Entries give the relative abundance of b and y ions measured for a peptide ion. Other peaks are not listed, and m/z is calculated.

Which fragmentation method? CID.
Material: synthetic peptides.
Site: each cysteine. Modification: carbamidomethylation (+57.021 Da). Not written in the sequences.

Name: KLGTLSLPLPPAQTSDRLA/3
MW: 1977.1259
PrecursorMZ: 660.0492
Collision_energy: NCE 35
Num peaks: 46
203.139 1 y2
242.186 1 b2
257.173 1 b5++
281.153 1 y5++
299.208 1 b3
357.231 1 b7++
359.240 2 y3
395.706 1 y7++
400.255 1 b4
405.758 3 b8++
431.225 1 y8++
462.300 4 b9++
474.267 3 y4
479.751 1 y9++
510.826 14 b10++
513.340 2 b5
528.278 100 y10++
559.353 8 b11++
561.299 6 y5
594.871 6 b12++
600.372 4 b6
633.346 11 y12++
662.347 1 y6
689.888 1 y13++
709.424 6 b14++
713.456 7 b7
733.404 1 y14++
790.405 5 y7
810.454 2 b16++
810.508 2 b8
840.470 1 y16++
861.442 3 y8
868.981 1 y17++
888.504 12 b17++
923.592 60 b9
925.523 16 y18++
945.046 5 b18++
958.495 12 y9
1020.645 2 b10
1055.548 7 y10
1117.698 1 b11
1168.632 1 y11
1188.735 1 b12
1265.685 1 y12
1316.794 1 b13
1504.873 1 b15

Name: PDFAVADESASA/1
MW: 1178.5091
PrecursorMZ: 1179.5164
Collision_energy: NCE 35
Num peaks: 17
335.156 1 y4
360.155 6 b3
431.193 11 b4
464.199 2 y5
530.261 27 b5
579.226 1 y6
601.298 31 b6
650.263 9 y7
716.325 69 b7
749.331 9 y8
820.368 5 y9
845.368 54 b8
932.400 52 b9
967.437 26 y10
1003.437 85 b10
1082.464 1 y11
1090.469 100 b11

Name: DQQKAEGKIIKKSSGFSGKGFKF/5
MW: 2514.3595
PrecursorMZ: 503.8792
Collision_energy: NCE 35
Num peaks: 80
147.594 1 y2++
166.086 12 y1
209.460 3 y5+++
221.128 1 y3++
228.467 3 y6+++
244.093 6 b2
249.639 2 y4++
250.627 1 b4++
257.478 3 y7+++
286.145 2 b5++
294.181 5 y2
306.501 1 y8+++
313.687 2 y5++
325.508 2 y9+++
333.514 5 b9+++
342.197 3 y6++
350.667 1 b6++
354.519 3 y10+++
371.208 2 b10+++
372.151 5 b3
379.177 2 b7++
383.529 2 y11+++
413.907 7 b11+++
426.228 100 y12+++
443.225 8 b8++
459.248 11 y8++
468.926 16 y13+++
485.616 23 b13+++
487.758 4 y9++
499.767 1 b9++
506.621 5 y14+++
514.626 9 b14+++
531.274 15 y10++
533.634 8 b15+++
556.309 14 b10++
571.283 7 b5
582.656 6 b16+++
606.021 69 y17+++
611.667 16 b17+++
620.356 15 b11++
626.366 7 y5
630.674 12 b18+++
638.838 20 y12++
649.035 15 y18+++
672.714 24 y19+++
673.372 26 b19+++
683.388 8 y6
684.404 5 b12++
692.380 3 b20+++
700.326 18 b6
702.885 12 y13++
715.412 10 y20+++
741.402 4 b21+++
757.348 1 b7
758.099 2 y21+++
759.427 4 y14++
770.420 6 y7
771.436 3 b14++
784.101 1 b22+++
800.785 1 y22+++
815.969 5 y15++
873.481 1 b16++
885.442 2 b8
908.528 1 y17++
917.488 1 y8
945.508 1 b18++
973.049 1 y18++
974.509 1 y9
998.527 1 b9
1008.568 1 y19++
1009.555 1 b19++
1038.066 1 b20++
1061.542 1 y10
1072.615 1 y20++
1111.600 1 b21++
1111.611 1 b10
1148.573 1 y11
1200.674 1 y22++
1239.706 1 b11
1276.668 1 y12

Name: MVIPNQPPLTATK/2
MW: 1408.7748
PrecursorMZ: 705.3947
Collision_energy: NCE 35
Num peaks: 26
231.116 5 b2
248.160 1 y2
319.198 1 y3
344.200 5 b3
364.221 1 y7++
420.245 2 y4
428.250 1 y8++
441.253 1 b4
485.272 1 y9++
533.798 100 y10++
555.296 1 b5
590.340 29 y11++
630.382 1 y6
683.354 7 b6
727.435 16 y7
780.407 1 b7
855.493 2 y8
877.460 1 b8
969.536 1 y9
990.544 1 b9
1066.589 40 y10
1091.592 1 b10
1162.629 1 b11
1179.673 1 y11
1263.677 1 b12
1278.742 1 y12

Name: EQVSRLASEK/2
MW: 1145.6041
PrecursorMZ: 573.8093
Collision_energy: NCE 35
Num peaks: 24
258.108 24 b2
274.158 2 y5++
276.155 15 y2
352.208 1 y6++
357.177 4 b3
357.201 4 b6++
363.187 41 y3
395.725 7 y7++
434.225 16 y4
436.235 7 b8++
444.209 7 b4
445.259 28 y8++
500.757 39 b9++
509.288 93 y9++
547.309 52 y5
600.310 16 b5
703.410 10 y6
713.394 13 b6
784.431 44 b7
790.442 48 y7
871.463 48 b8
889.510 63 y8
1000.506 100 b9
1017.569 9 y9

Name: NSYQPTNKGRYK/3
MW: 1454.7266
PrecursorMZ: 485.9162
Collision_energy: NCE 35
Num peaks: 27
147.113 1 y1
202.082 6 b2
262.153 1 y4++
310.176 1 y2
326.200 1 y5++
365.146 5 b3
383.222 1 y6++
433.746 1 y7++
466.277 2 y3
467.225 1 b8++
482.272 1 y8++
493.204 1 b4
495.736 1 b9++
523.299 2 y4
546.301 15 y9++
573.786 1 b10++
590.257 1 b5
627.833 100 y10++
651.394 1 y5
655.318 3 b11++
671.349 14 y11++
691.305 1 b6
765.437 1 y6
805.348 1 b7
866.484 1 y7
933.442 1 b8
963.537 1 y8

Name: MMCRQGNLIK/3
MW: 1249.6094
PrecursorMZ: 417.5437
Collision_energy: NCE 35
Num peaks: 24
147.113 3 y1
187.144 13 y3++
244.166 1 y4++
260.197 2 y2
263.088 7 b2
272.676 1 y5++
290.114 2 b4++
336.706 1 y6++
354.143 2 b5++
373.281 1 y3
382.654 3 b6++
423.119 1 b3
439.675 1 b7++
487.324 5 y4
494.771 100 y8++
544.345 5 y5
552.759 3 b9++
560.292 93 y9++
579.220 1 b4
672.404 1 y6
707.279 1 b5
828.505 1 y7
878.343 1 b7
991.427 1 b8

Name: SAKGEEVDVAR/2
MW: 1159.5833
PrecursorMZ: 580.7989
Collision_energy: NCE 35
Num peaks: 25
175.119 2 y1
237.121 1 b5++
246.156 2 y2
280.164 1 y5++
287.171 3 b3
344.193 4 b4
345.224 22 y3
351.177 1 b7++
409.206 1 y7++
458.225 1 b9++
460.251 9 y4
473.235 9 b5
501.764 100 y9++
537.283 8 y10++
559.320 13 y5
602.278 4 b6
688.362 20 y6
701.346 4 b7
816.373 14 b8
817.405 16 y7
874.427 90 y8
915.442 2 b9
986.479 2 b10
1002.521 4 y9
1073.559 1 y10

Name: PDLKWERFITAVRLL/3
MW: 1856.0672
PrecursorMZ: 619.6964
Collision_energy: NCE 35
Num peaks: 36
201.147 1 y3++
213.087 12 b2
245.186 4 y2
286.200 1 y5++
320.676 1 b5++
326.171 7 b3
336.724 1 y6++
385.198 1 b6++
393.266 1 y7++
401.287 3 y3
454.266 6 b4
463.248 5 b7++
500.355 5 y4
536.782 5 b8++
544.851 21 y9++
571.393 10 y5
593.324 17 b9++
609.372 13 y10++
640.345 2 b5
643.848 2 b10++
672.440 24 y6
679.367 3 b11++
702.411 100 y11++
766.459 38 y12++
769.388 2 b6
785.524 4 y7
806.952 3 b13++
823.001 59 y13++
863.494 6 b14++
880.515 23 y14++
925.489 1 b7
932.593 3 y8
1072.557 1 b8
1088.694 1 y9
1185.641 1 b9
1357.726 1 b11

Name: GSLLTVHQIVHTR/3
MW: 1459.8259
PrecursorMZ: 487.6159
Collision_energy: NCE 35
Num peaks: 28
138.587 1 y2++
145.061 1 b2
175.119 1 y1
258.145 12 b3
276.167 3 y2
313.193 1 y5++
354.706 1 b7++
371.229 7 b4
413.226 7 y3
445.751 16 y7++
472.277 5 b5
512.294 16 y4
524.811 1 b10++
545.809 100 y9++
571.345 1 b6
593.341 12 b11++
602.352 97 y10++
625.378 4 y5
643.864 1 b12++
702.410 1 y12++
708.404 1 b7
753.437 5 y6
836.462 2 b8
890.495 1 y7
949.547 2 b9
989.564 1 y8
1048.615 1 b10
1090.612 1 y9

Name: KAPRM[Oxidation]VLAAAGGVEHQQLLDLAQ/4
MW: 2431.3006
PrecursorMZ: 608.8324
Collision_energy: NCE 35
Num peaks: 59
200.139 1 b2
200.781 2 b5+++
218.114 6 y2
227.150 1 b4++
233.804 1 b6+++
295.178 1 b8+++
297.192 1 b3
331.198 2 y3
350.202 1 b6++
361.543 1 b11+++
406.744 1 b7++
413.573 1 b13+++
442.263 1 b8++
446.225 4 y4
453.293 1 b4
456.587 1 b14+++
477.781 1 b9++
502.273 1 b15+++
513.300 3 b10++
533.288 1 y9++
541.811 2 b11++
544.959 1 b16+++
559.309 2 y5
570.321 2 b12++
587.646 10 b17+++
619.856 2 b13++
625.340 30 b18+++
647.344 1 y11++
663.035 26 b19+++
672.393 1 y6
675.854 1 y12++
684.377 1 b14++
699.397 1 b6
701.377 84 b20+++
704.365 1 y13++
712.713 1 y20+++
739.072 100 b21+++
739.884 57 y14++
745.063 2 y21+++
775.402 1 y15++
800.451 1 y7
812.481 1 b7
816.936 2 b16++
867.463 1 y17++
880.965 5 b17++
883.518 1 b8
916.997 1 y18++
928.510 1 y8
937.507 12 b18++
954.555 1 b9
990.515 1 y19++
994.049 7 b19++
1025.592 1 b10
1051.562 38 b20++
1068.565 1 y20++
1082.614 1 b11
1108.104 1 b21++
1139.635 1 b12
1143.623 1 b22++